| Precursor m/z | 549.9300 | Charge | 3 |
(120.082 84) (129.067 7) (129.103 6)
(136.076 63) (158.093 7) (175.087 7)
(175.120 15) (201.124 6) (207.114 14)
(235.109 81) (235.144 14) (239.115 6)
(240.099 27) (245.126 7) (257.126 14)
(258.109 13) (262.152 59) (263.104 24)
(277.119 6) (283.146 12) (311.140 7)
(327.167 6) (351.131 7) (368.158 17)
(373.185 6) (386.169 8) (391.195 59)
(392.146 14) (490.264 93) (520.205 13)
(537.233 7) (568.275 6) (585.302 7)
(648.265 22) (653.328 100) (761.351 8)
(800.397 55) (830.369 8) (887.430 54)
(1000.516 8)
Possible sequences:
1) DFEQQLSFYVESR (99%)
PTMs: none | Formula: C74H106N18O25 | Monoisotopic mass: 1646.7577 Da | Protein match: VPS35 endosomal protein-sorting factor-like (VPS35L, Q7Z3J2) | Protein positions: 649-661 | Order not fixed by the main ion series: D1-F2
Ions assigned:
120.08 Imm-F
136.08 Imm-Y
158.09 y1-NH3
175.12 y1
201.12 internal LS
235.11 a2
240.10 internal EQ-H2O
245.13 y2-NH3
257.13 internal QQ
258.11 internal EQ
262.15 y2
263.10 b2
277.12 internal FE
283.15 internal FY-CO
311.14 internal FY
327.17 y5(2+)
368.16 internal EQQ-H2O
373.19 y3-H2O
386.17 internal EQQ
391.20 y3
392.15 b3
490.26 y4
520.21 b4
648.27 b5
653.33 y5
761.35 b6
800.40 y6
830.37 b7-H2O
887.43 y7
1000.52 y8

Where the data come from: Sample origin: Homo sapiens. Enzyme: trypsin. Fragmentation type: HCD.